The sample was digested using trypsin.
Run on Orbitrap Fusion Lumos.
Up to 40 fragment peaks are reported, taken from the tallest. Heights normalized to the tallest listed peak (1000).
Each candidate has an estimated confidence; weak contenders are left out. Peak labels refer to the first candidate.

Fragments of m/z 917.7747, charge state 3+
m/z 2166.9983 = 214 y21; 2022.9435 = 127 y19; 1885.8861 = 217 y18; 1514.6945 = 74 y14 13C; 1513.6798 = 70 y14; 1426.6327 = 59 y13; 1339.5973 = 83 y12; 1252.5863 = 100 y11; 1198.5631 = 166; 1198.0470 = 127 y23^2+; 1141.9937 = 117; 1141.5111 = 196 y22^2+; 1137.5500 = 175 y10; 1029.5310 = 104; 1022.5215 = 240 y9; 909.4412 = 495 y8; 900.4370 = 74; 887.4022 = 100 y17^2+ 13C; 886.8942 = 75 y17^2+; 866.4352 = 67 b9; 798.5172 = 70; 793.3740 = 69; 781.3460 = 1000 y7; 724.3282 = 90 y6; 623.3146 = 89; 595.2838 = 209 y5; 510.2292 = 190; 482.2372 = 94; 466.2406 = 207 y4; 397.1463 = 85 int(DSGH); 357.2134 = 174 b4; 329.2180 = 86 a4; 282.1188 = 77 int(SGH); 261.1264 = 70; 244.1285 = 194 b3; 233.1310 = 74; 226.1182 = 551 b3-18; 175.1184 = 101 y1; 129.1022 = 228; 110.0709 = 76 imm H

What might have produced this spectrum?
- GSVILDSGHLSTASSSDDLKGEEGSFR (almost certain)